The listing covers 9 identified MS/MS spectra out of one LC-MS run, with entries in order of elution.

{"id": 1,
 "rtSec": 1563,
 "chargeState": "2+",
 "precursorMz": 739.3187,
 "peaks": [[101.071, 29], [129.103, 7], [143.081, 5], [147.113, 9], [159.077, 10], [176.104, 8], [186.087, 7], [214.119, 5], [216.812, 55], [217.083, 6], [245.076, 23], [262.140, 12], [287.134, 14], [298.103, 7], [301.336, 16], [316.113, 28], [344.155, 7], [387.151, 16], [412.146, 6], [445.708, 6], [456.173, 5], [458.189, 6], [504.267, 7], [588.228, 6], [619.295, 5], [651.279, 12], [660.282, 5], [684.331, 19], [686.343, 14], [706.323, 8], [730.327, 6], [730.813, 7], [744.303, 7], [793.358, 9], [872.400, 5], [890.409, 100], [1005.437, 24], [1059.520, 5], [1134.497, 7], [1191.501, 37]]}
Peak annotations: 890.409 y8, 1191.501 y11, 101.071 imm(Q), 1005.437 y9, 245.076 internal ED, 387.151 internal DPSS, 287.134 b3, 651.279 y12-H2O^2, 262.140 y2, 159.077 b2, 793.358 y7, 147.113 y1, 706.323 y6, 730.813 precursor-NH3^2, 129.103 y1-H2O, 504.267 y4, 186.087 internal GQ, 344.155 b4, 445.708 y8^2, 588.228 b6, 217.083 internal ED-CO, 872.400 y8-H2O, 456.173 b5-NH3, 619.295 y5, 660.282 y12^2
Candidate sequences:
#1 TGQGEDPSSDELDK: secure

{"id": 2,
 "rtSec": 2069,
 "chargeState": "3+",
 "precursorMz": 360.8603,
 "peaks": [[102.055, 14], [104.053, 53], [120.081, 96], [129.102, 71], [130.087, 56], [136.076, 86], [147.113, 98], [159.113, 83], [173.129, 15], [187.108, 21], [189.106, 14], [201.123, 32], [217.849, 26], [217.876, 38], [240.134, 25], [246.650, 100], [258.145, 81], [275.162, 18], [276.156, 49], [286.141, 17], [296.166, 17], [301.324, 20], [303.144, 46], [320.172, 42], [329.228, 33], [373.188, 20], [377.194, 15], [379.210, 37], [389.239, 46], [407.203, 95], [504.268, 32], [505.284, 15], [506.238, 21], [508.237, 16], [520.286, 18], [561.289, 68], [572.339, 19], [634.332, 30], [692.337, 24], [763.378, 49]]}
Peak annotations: 147.113 y1, 407.203 b3, 136.076 imm(Y), 258.145 y2-H2O, 129.102 y1-H2O, 561.289 y5, 130.087 y1-NH3, 276.156 y2, 389.239 y3, 303.144 b2-NH3, 320.172 b2, 379.210 a3, 504.268 y4, 201.123 internal SL, 692.337 b6, 520.286 b4, 286.141 internal LGD, 173.129 internal SL-CO, 102.055 imm(E)
Candidate sequences:
#1 YRSLGDLEK: secure

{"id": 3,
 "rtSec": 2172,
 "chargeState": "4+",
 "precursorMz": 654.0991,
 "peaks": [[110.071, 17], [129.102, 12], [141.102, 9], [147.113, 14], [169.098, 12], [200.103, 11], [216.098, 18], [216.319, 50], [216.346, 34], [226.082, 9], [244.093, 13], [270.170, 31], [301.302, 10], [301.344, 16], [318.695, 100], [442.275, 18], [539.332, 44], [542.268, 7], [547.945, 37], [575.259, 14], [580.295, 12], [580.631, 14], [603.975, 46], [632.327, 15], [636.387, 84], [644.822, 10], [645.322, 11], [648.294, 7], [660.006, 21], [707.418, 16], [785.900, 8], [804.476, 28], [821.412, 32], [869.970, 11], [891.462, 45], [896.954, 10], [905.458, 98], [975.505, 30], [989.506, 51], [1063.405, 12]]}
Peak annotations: 318.695 y6^2, 905.458 b16^2, 636.387 y6, 989.506 b18^2, 603.975 b16^3, 539.332 y5, 547.945 b14^3, 821.412 b14^2, 270.170 y5^2, 975.505 y19^2, 804.476 y8, 660.006 b18^3, 442.275 y4, 110.071 imm(H), 707.418 y7, 580.631 b15^3 iso1, 169.098 internal AP, 580.295 b15^3, 896.954 b16-NH3^2, 141.102 internal AP-CO, 785.900 b13^2
Candidate sequences:
#1 HLERQIEEHGRQGAPAPAPPPAVR: probable

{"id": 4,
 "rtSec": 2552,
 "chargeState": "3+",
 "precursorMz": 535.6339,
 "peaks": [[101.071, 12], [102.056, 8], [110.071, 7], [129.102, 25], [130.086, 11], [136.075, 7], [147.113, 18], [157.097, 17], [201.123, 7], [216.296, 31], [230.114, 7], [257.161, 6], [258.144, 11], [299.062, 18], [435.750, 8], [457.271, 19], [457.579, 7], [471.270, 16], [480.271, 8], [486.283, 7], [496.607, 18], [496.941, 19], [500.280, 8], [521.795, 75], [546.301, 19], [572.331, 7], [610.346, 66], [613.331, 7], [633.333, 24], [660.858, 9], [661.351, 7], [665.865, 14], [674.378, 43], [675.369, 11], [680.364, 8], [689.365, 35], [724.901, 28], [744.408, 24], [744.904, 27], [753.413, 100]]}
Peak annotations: 753.413 y14^2, 521.795 b10-NH3^2, 610.346 y11^2, 674.378 y12^2, 724.901 y13^2, 744.904 y14-NH3^2, 129.102 a2, 633.333 y6, 744.408 y14-H2O^2, 546.301 y5, 147.113 y1, 157.097 b2, 471.270 y4-H2O, 665.865 y12-NH3^2, 101.071 imm(Q), 258.144 b3, 130.086 y1-NH3, 102.056 imm(E), 480.271 y9^2, 201.123 internal IS, 230.114 internal TQ
Candidate sequences:
#1 VGTQFIRGISGGERK: secure

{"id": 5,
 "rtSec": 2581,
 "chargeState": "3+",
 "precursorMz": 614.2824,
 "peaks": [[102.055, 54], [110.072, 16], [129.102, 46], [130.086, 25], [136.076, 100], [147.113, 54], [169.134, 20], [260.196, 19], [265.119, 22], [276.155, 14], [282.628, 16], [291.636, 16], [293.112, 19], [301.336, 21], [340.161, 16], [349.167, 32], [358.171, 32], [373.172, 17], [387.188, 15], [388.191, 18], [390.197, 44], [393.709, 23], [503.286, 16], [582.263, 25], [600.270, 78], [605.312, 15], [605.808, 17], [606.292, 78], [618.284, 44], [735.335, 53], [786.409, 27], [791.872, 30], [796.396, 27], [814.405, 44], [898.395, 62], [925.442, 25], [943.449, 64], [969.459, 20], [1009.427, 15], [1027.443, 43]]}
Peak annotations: 136.076 imm(Y), 600.270 b6-H2O, 606.292 y5, 943.449 b9, 898.395 y7, 147.113 y1, 102.055 a1, 735.335 y6, 129.102 y1-H2O, 814.405 b8, 390.197 y3, 618.284 b6, 1027.443 y8, 358.171 b7^2, 349.167 b7-H2O^2, 796.396 b8-H2O, 786.409 a8, 130.086 y1-NH3, 925.442 b9-H2O, 265.119 internal EY-CO, 293.112 internal EY, 373.172 y3-NH3, 503.286 y4, 1009.427 y8-H2O, 276.155 y2
Candidate sequences:
#1 EASRSSPVEYECINEK: secure

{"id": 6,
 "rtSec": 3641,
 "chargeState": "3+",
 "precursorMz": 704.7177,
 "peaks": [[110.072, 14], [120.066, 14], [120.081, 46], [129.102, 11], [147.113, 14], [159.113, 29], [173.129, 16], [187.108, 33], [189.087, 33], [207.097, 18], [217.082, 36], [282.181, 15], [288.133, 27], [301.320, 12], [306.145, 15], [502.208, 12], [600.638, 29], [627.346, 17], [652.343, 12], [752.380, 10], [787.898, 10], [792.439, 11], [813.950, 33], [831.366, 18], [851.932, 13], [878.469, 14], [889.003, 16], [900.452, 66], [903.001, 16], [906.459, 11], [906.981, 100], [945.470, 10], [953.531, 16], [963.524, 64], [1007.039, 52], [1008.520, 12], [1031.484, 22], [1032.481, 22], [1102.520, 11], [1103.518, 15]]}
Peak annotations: 906.981 y18^2, 963.524 y19^2, 1007.039 y20^2, 187.108 b2, 813.950 y16^2, 189.087 y2-H2O, 159.113 a2, 207.097 y2, 953.531 b19^2, 903.001 b18^2, 282.181 b3-H2O, 878.469 y17^2, 120.066 y1, 906.459 y9
Candidate sequences:
#1 VSLGEGRPPVLTASRQGVTST: probable
Probably co-isolated: GTFASLSELHCDK [z=2] - 147.113 y1, 306.145 b3, 502.208 y4, 831.366 y7, 1031.484 y9, 1102.520 y10

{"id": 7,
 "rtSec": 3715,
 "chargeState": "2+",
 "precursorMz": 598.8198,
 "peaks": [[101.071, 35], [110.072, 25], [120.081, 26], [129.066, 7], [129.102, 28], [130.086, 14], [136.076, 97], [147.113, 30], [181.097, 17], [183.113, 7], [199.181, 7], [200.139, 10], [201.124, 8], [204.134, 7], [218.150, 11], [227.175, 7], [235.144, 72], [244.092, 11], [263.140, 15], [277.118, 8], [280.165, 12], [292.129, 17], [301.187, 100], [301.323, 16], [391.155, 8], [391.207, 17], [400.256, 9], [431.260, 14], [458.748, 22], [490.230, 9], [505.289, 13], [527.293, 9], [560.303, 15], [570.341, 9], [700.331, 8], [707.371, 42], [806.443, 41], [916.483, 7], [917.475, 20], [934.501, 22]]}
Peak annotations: 136.076 imm(Y), 235.144 a2, 707.371 y6, 806.443 y7, 101.071 imm(Q), 147.113 y1, 129.102 y1-H2O, 120.081 imm(F), 458.748 y8-H2O^2, 934.501 y8, 917.475 y8-NH3, 292.129 internal YQ, 263.140 b2, 560.303 y5, 130.086 y1-NH3, 431.260 y4, 218.150 y2, 244.092 internal EN, 200.139 y2-H2O, 490.230 internal VFEN, 201.124 y2-NH3, 277.118 internal FE, 916.483 y8-H2O
Candidate sequences:
#1 VYQVFENVAK: secure

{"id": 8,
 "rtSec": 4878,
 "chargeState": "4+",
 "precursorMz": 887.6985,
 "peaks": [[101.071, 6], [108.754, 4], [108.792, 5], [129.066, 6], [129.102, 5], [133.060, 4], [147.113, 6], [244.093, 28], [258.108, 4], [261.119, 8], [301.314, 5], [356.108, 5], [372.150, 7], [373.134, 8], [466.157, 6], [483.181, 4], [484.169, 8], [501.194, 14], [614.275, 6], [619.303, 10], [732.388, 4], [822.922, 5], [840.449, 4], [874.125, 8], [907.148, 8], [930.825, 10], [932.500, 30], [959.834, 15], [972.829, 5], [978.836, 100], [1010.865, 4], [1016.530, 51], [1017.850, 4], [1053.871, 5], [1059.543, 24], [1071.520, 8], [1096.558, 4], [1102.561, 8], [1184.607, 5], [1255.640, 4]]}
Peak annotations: 978.836 y30^3, 1016.530 y31^3, 932.500 y19^2, 244.093 b3, 1059.543 y32^3, 959.834 y29^3, 501.194 b5, 930.825 y28^3, 619.303 y7, 874.125 y26^3, 373.134 internal DQE, 907.148 y27^3, 484.169 b5-NH3, 372.150 b4, 129.066 b2, 101.071 a2, 614.275 b6, 147.113 y1, 129.102 y1-H2O, 258.108 internal QE, 1255.640 y14, 483.181 b5-H2O, 732.388 y8
Candidate sequences:
#1 GADQEIGSAVSAAQRQDPIRELPGPGSQLGGTAGEK: probable

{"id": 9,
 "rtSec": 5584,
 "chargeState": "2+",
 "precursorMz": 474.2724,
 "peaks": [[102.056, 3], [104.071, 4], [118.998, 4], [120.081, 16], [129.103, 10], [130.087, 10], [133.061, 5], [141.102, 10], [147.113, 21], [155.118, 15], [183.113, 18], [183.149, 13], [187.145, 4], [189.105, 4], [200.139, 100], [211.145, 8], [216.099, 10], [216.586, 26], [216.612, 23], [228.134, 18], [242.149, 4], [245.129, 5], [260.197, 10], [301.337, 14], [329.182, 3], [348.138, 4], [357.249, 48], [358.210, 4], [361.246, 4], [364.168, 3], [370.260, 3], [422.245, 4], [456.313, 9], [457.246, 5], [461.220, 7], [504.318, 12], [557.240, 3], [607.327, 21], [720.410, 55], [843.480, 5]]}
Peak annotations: 200.139 a2, 720.410 y6, 357.249 y3, 147.113 y1, 607.327 y5, 228.134 b2, 120.081 imm(F), 183.149 internal PI-CO, 504.318 y4, 260.197 y2, 129.103 y1-H2O, 130.087 y1-NH3, 211.145 internal PI, 461.220 internal LCFP, 245.129 internal FP, 358.210 internal FPI, 348.138 internal CFP, 364.168 internal LCF
Candidate sequences:
#1 NILCFPIK: secure

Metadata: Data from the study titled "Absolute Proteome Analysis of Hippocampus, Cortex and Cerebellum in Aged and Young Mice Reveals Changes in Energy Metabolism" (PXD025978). The biological source of the sample is Mus musculus. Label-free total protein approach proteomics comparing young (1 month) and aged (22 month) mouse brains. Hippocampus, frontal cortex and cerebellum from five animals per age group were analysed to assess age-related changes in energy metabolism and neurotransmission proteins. Sample conditions: strain: C57BL/10J; extract: SDS lysate, MED FASP LysC and trypsin digest. Digested with trypsin. Acquisition: HCD on Q Exactive HF.